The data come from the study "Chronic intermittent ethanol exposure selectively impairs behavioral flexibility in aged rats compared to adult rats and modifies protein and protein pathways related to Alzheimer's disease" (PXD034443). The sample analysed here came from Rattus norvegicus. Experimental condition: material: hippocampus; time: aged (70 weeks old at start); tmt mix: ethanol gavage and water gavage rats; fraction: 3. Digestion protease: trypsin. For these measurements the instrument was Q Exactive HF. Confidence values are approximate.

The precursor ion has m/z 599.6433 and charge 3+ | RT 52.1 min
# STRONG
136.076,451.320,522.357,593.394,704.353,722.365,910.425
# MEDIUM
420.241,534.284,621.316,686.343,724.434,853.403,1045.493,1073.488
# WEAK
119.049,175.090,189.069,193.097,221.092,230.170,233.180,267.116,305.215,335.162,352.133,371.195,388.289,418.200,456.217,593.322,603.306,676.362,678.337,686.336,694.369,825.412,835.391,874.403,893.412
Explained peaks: 910.425 b6 | 136.076 imm(Y) | 522.357 y2 | 593.394 y3 | 722.365 b4 | 704.353 b4-H2O | 451.320 y1 | 853.403 b5 | 724.434 y4 | 1073.488 b7 | 621.316 b3 | 1045.493 a7 | 534.284 b2 | 420.241 b1 | 603.306 b3-H2O | 193.097 internal GY-CO | 694.369 a4 | 305.215 cleaved tag | 825.412 a5 | 835.391 b5-H2O | 593.322 a3 | 352.133 internal MGY | 221.092 internal GY | 189.069 internal MG
Top candidate: [+304.2071]-DNSTMGYMAAK[+304.2071]
ID confidence: 99%
PTMs: a TMTpro tag on the N-terminus and a TMTpro tag on K11
Formula: C64[13C]14H127N15[15N]4O24S2
Monoisotopic mass: 1795.9094 Da
Precursor error: -0.7 ppm
Share of listed intensity explained: 90%
Backbone bonds with an ion: 10 of 10
Measured neutral mass: 1795.908 Da
Order taken from the database: none